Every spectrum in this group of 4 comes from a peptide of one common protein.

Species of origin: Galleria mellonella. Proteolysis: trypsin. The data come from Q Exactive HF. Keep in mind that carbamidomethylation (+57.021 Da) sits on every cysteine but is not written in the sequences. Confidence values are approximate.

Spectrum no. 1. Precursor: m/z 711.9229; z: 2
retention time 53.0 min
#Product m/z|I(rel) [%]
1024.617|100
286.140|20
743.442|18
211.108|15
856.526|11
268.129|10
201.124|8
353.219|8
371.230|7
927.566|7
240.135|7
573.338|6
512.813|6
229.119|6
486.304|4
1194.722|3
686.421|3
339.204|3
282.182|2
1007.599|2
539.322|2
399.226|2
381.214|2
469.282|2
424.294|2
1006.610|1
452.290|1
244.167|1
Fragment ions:
| m/z | ion |
|---|---|
| 486.304 | y4 |
| 573.338 | y5 +S |
| 686.421 | y6 +L |
| 743.442 | y7 +G |
| 856.526 | y8 +L |
| 927.566 | y9 +A |
| 1024.617 | y10 +P |
| 512.813 | y10 2+ |
| 1194.722 | y12 +GI |
| 229.119 | b2 +EV |
| 286.140 | b3 +G |
| 399.226 | b4 +I |
| 469.282 | y4-NH3 |
| 1006.610 | y10-H2O |
| 1007.599 | y10-NH3 |
| 211.108 | b2-H2O |
| 268.129 | b3-H2O |
| 381.214 | b4-H2O |
| 201.124 | a2 |
| 371.230 | a4 |
| 282.182 | int. IPA |
| 339.204 | int. GIPA |
| 452.290 | int. PALGL |
| 539.322 | int. PALGLS |
Likeliest peptide: EVGIPALGLSPITR [secure, 99%]

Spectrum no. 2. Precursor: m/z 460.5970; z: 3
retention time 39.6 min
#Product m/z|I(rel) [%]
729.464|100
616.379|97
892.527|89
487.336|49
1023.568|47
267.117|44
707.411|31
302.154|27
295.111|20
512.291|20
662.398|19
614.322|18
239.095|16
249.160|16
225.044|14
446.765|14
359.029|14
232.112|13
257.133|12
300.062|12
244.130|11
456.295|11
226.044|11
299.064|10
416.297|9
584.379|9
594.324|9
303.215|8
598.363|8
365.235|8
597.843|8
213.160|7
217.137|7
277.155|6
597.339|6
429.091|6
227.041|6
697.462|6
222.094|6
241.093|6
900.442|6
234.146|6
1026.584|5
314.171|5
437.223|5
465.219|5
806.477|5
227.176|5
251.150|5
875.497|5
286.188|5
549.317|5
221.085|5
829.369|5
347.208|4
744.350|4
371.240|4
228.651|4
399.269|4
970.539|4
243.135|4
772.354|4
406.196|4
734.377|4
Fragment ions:
| m/z | ion |
|---|---|
| 303.215 | y2 +KR |
| 416.297 | y3 +L |
| 487.336 | y4 +A |
| 616.379 | y5 +E |
| 729.464 | y6 +I |
| 365.235 | y6 2+ |
| 892.527 | y7 +Y |
| 446.765 | y7 2+ |
| 1023.568 | y8 +M |
| 512.291 | y8 2+ |
| 597.339 | y10 2+ +GI |
| 244.130 | b3 +SVG |
| 286.188 | y2-NH3 |
| 399.269 | y3-NH3 |
| 598.363 | y5-H2O |
| 875.497 | y7-NH3 |
| 594.324 | b11-H2O 2+ |
| 243.135 | int. IE |
| 249.160 | int. YI-CO |
| 267.117 | int. MY-CO |
| 277.155 | int. YI |
| 295.111 | int. MY |
| 302.154 | int. GIM |
| 314.171 | int. IEA |
| 406.196 | int. YIE |
| 465.219 | int. GIMY |
| 597.843 | y10 2+ 13C |
Likeliest peptide: SVGIMYIEALKR [secure, 99%]

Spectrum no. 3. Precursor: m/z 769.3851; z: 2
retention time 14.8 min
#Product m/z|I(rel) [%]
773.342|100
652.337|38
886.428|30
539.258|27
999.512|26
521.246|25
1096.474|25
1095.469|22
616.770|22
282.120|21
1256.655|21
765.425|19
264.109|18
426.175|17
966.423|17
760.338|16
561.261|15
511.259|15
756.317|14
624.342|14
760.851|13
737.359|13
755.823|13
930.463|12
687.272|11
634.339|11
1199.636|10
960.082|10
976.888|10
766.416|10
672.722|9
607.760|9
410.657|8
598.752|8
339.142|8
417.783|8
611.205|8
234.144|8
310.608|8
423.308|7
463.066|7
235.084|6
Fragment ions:
| m/z | ion |
|---|---|
| 561.261 | y5 |
| 773.342 | y7 +PD |
| 886.428 | y8 +L |
| 999.512 | y9 +L |
| 1199.636 | y11 +SL |
| 1256.655 | y12 +G |
| 282.120 | b3 +SGH |
| 339.142 | b4 +G |
| 426.175 | b5 +S |
| 539.258 | b6 +L |
| 652.337 | b7 +L |
| 765.425 | b8 +L |
| 756.317 | y7-NH3 |
| 264.109 | b3-H2O |
| 521.246 | b6-H2O |
| 634.339 | b7-H2O |
| 511.259 | a6 |
Likeliest peptide: SGHGSLLLPDNNGEK [secure, 99%]

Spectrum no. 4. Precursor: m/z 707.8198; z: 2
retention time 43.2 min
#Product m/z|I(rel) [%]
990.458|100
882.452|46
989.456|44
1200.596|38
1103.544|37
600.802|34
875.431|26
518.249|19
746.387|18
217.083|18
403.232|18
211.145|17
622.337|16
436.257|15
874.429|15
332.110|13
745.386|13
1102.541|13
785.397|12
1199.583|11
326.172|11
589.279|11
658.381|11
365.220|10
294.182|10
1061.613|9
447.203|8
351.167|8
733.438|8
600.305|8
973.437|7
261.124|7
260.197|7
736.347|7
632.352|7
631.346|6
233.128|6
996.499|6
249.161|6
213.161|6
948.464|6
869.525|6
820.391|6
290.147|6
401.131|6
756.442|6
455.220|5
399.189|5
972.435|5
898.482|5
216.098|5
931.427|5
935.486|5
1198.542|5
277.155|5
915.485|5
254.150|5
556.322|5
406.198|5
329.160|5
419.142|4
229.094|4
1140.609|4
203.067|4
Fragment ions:
| m/z | ion |
|---|---|
| 294.182 | y2 +FK |
| 365.220 | y3 +A |
| 436.257 | y4 +A |
| 622.337 | y5 +W |
| 785.397 | y6 +Y |
| 882.452 | y7 +P |
| 996.499 | y8 +N |
| 217.083 | b2 +TD |
| 332.110 | b3 +D |
| 419.142 | b4 +S |
| 277.155 | y2-NH3 |
| 401.131 | b4-H2O |
| 329.160 | int. WAA |
| 447.203 | int. PYW |
| 589.279 | int. PYWAA |
| 736.347 | int. PYWAAF |
Likeliest peptide: TDDSNPYWAAFK [secure, 99%]

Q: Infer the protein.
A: N-acyl-aliphatic-L-amino acid amidohydrolase (LOC113517147, A0ABM3MVU0).

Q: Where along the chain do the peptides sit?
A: SVGIMYIEALKR (113-124), SGHGSLLLPDNNGEK (201-215), TDDSNPYWAAFK (314-325), EVGIPALGLSPITR (351-364).

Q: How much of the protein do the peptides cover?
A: A total of 53 of 399 residues (13%).